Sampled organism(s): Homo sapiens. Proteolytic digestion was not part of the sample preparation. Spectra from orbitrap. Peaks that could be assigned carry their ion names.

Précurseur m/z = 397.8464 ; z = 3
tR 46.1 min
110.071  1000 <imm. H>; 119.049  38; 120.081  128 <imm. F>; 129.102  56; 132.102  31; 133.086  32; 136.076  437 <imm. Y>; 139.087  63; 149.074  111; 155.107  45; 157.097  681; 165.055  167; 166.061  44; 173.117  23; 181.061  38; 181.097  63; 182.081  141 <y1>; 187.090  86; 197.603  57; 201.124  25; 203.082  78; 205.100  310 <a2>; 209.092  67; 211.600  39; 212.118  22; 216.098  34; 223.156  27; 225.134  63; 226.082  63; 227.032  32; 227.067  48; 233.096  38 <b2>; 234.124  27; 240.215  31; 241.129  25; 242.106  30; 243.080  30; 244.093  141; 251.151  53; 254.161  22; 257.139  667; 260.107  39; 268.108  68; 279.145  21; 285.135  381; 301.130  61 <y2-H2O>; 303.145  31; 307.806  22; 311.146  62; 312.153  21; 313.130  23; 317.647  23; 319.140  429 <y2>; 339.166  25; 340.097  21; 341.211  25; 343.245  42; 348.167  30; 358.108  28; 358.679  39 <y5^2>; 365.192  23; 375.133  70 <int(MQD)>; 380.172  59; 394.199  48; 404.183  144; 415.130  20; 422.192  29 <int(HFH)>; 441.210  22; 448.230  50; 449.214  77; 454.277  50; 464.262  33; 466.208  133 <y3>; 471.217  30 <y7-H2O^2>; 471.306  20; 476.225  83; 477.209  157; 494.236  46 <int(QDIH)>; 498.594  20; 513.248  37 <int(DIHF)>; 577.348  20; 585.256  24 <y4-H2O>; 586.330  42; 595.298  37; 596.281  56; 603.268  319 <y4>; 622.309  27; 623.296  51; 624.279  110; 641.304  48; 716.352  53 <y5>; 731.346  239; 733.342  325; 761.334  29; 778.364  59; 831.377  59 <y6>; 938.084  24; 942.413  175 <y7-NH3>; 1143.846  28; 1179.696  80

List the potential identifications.
TMQDIHFHY, high, 99%